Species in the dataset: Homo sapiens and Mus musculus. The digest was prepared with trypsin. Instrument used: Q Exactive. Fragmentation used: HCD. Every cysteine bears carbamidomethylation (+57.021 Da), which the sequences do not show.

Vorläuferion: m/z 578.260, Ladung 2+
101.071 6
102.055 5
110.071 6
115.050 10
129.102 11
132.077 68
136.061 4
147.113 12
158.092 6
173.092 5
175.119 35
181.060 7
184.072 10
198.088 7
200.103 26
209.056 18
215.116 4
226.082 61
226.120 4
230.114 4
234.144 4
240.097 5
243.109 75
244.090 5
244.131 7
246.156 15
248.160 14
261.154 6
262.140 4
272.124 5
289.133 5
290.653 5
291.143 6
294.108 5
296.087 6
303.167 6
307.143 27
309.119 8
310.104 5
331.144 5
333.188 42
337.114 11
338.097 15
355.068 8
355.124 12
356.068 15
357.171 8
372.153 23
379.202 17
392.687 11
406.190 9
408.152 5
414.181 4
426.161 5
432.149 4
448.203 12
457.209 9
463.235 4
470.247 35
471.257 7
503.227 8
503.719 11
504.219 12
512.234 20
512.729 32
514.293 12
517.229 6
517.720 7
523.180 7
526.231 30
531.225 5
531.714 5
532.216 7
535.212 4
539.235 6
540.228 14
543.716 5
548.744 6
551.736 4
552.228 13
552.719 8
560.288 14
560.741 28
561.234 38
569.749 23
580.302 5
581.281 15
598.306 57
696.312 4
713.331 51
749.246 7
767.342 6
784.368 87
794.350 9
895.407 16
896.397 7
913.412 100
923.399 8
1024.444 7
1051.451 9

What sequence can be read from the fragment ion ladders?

The precursor is at m/z 578.260, its charge is 2+, and its neutral mass is 1154.505 Da.

The y ions, taken from the C-terminus, build up from water plus a proton (19.018):
y1 175.119: +156.101 = R
y2 246.156: +71.037 = A
y3 333.188: +87.032 = S
y4 470.247: +137.059 = H
y5 598.306: +128.059 = Q
y6 713.331: +115.025 = D
y7 784.368: +71.037 = A
y8 913.412: +129.044 = E
From the final y ion to the full peptide (MH+): 242.10 = possibly N + Q (order not shown)

Take a proton (1.007) as the start and read the b series from the N-terminus:
b2 243.109: +242.102 = possibly N + Q (order not shown)
b3 372.153: +129.044 = E

Result: [242.102 Da]EADQHSAR, incomplete where a mass is shown.

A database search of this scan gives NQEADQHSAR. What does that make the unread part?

Gap 242.102 -> NQ (242.102)
Its calculated mass is 1154.506 Da, and the precursor gives 1154.505.

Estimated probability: 0.99
Peak labels: 913.412 = y(8), 784.368 = y(7), 243.109 = b(2), 226.082 = b(2)-NH3, 598.306 = y(5), 713.331 = y(6), 333.188 = y(3), 175.119 = y(1), 470.247 = y(4), 512.729 = y(9)-NH3^2, 372.153 = b(3), 569.749 = p-NH3^2, 512.234 = y(9)-H2O^2, 895.407 = y(8)-H2O, 246.156 = y(2), 581.281 = y(5)-NH3, 355.124 = b(3)-NH3, 448.203 = y(8)-H2O^2, 392.687 = y(7)^2, 457.209 = y(8)^2, 357.171 = y(6)^2, 1024.444 = y(9)-NH3, 110.071 = H immonium, 158.092 = y(1)-NH3, 291.143 = y(5)-NH3^2, 767.342 = y(7)-NH3, 101.071 = Q immonium, 244.090 = DQ internal, 426.161 = b(4)-NH3, 102.055 = E immonium, 290.653 = y(5)-H2O^2, 215.116 = a(2)